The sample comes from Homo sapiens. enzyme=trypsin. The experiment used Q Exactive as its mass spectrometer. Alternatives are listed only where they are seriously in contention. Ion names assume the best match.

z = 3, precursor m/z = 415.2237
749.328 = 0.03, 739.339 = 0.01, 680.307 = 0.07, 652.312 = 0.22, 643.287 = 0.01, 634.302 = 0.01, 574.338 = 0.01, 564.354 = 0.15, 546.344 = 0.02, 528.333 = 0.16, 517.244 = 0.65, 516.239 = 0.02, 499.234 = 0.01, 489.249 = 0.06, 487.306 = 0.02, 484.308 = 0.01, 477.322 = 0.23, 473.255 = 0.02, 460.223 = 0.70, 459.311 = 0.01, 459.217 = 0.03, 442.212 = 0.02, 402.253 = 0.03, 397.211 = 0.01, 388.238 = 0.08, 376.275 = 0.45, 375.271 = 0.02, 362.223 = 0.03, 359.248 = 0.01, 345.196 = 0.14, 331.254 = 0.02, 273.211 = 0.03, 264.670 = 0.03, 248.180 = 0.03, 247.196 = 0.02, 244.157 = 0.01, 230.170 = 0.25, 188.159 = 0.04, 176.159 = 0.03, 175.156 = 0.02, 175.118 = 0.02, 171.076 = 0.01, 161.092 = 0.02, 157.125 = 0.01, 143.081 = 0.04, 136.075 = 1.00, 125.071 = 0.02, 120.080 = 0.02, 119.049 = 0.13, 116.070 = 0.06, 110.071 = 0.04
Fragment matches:
| m/z | ion |
|---|---|
| 376.275 | y1+ |
| 477.322 | y2+ |
| 564.354 | y3+ |
| 345.196 | b1+ |
| 460.223 | b2+ |
| 517.244 | b3+ |
| 680.307 | b4+ |
| 359.248 | y1-NH3+ |
| 459.311 | y2-H2O+ |
| 546.344 | y3-H2O+ |
| 442.212 | b2-H2O+ |
| 499.234 | b3-H2O+ |
| 749.328 | b5-H2O+ |
| 489.249 | a3+ |
| 652.312 | a4+ |
| 136.075 | immonium Y |
| 230.170 | intact tag |
ID: [TMT6plex]-DDGYSTK[TMT6plex]
Confidence: very strong, 99%
Mods: a TMT 6/10/11-plex tag on the N-terminus and a TMT 6/10/11-plex tag on K7; Monoisotopic mass: 1242.6498 Da; Share of listed intensity explained: 79%; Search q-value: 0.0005; Precursor neutral mass: 1242.649 Da